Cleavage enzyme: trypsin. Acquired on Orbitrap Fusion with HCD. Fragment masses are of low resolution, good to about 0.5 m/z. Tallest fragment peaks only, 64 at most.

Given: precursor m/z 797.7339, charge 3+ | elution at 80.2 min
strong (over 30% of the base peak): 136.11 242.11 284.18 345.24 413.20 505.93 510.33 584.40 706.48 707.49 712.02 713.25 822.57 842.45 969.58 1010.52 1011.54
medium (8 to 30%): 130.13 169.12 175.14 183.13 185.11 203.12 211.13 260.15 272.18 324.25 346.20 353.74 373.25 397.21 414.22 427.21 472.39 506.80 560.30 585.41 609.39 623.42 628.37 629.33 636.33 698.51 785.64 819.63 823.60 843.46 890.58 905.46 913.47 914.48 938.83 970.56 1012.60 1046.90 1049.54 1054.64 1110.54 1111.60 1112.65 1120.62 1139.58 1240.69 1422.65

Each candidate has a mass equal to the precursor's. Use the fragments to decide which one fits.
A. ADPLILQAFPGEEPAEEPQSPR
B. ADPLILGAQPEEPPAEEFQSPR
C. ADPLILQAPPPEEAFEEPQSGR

The answer is A. How many b and y ions does each candidate match? 20 for A, 8 for B and 9 for C.

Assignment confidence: high
Peak identities: 169.12: b2-H2O, 175.14: y1, 272.18: y2, 284.18: b3, 397.21: b4, 505.93: y9++, 510.33: b5, 584.40: y5, 585.41: y5 isotope, 623.42: b6, 712.02: y13++, 785.64: y14++, 822.57: b8, 823.60: b8 isotope, 842.45: y7, 843.46: y7 isotope, 913.47: y8, 914.48: y8 isotope, 969.58: b9, 970.56: b9 isotope, 1010.52: y9, 1011.54: y9 isotope, 1049.54: b10-NH3, 1054.64: y19++, 1139.58: y10, 1422.65: y13